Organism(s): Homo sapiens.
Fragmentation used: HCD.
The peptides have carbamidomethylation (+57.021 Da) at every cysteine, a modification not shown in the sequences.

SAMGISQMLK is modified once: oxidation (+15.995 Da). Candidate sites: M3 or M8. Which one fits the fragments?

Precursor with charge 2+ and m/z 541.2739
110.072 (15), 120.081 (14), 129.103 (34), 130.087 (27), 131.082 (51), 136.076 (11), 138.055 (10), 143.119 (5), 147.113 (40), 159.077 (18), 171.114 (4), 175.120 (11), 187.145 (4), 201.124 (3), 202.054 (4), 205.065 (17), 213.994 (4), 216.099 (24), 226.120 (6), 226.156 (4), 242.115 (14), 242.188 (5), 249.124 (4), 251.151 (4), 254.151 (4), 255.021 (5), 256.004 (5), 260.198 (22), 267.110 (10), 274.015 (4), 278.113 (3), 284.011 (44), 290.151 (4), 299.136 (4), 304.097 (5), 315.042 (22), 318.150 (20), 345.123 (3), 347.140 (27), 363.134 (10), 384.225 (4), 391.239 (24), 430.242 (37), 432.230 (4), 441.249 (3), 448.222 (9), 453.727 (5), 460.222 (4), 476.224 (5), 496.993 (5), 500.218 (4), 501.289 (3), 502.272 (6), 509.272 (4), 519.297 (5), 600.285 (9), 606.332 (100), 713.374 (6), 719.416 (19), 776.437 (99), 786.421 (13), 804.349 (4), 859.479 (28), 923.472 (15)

The site turns out to be M3: SAM(+15.99)GISQMLK. The modification must be on M3, not on M8, to fit y3 at 391.239, y5 at 606.332 and y7 at 776.437.

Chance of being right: 99%
Ion assignments: 129.103 (y1-18), 130.087 (y1-17), 131.082 (a2), 143.119 (int. GI-28), 147.113 (y1), 159.077 (b2), 171.114 (int. GI), 201.124 (int. IS), 205.065 (int. M(+15.99)G), 216.099 (int. SQ), 242.115 (b3-64), 242.188 (y2-18), 260.198 (y2), 299.136 (b4-64), 318.150 (int. M(+15.99)GI), 345.123 (b4-18), 347.140 (int. SQM), 363.134 (b4), 391.239 (y3), 448.222 (a5), 453.727 (y8-17(2+)), 460.222 (int. ISQM), 476.224 (b5), 501.289 (y4-18), 502.272 (y4-17), 509.272 (prec-64(2+)), 519.297 (y4), 606.332 (y5), 719.416 (y6), 776.437 (y7), 804.349 (b8-18), 859.479 (y8-64), 923.472 (y8)